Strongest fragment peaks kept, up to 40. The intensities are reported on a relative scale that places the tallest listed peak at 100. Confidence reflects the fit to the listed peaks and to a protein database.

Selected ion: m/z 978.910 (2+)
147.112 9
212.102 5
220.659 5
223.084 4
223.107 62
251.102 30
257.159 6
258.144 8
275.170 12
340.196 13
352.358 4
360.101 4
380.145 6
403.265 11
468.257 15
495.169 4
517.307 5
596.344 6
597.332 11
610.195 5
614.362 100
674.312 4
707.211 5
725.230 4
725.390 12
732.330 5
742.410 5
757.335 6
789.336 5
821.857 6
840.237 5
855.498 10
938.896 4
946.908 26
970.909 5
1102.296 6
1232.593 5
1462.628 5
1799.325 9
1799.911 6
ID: SYEDDDDM(+15.99)DLQPNKQK
Probability correct: 0.99
Chemical formula: C79H121N21O35S | Theoretical neutral mass: 1955.8055 Da | Matched intensity: 88% | Cleavages seen: 13 of 15 | Protein match: Mini-chromosome maintenance complex-binding protein (MCMBP, Q9BTE3) | Residues: 167-182 | Observed mass: 1955.805 Da
Annotated peaks: 614.362 (y5), 223.107 (a2), 251.102 (b2), 946.908 (parent-CH4SO++), 468.257 (QPNK internal), 340.196 (PNK internal), 725.390 (y6-NH3), 275.170 (y2), 403.265 (y3), 597.332 (y5-NH3), 855.498 (y7), 147.112 (y1), 258.144 (y2-NH3), 380.145 (b3), 257.159 (y2-H2O), 1102.296 (b9), 757.335 (y13-CH4SO++), 1232.593 (y10), 789.336 (y13++), 742.410 (y6), 212.102 (PN internal), 1462.628 (y12), 840.237 (b7), 610.195 (b5), 707.211 (b6-H2O), 517.307 (y4), 725.230 (b6), 674.312 (y11++), 360.101 (EDD internal), 495.169 (b4)

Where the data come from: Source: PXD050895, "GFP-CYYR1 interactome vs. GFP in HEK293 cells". Sample origin: Homo sapiens. The protease here was trypsin. Instrument and fragmentation method: Q Exactive HF-X, HCD.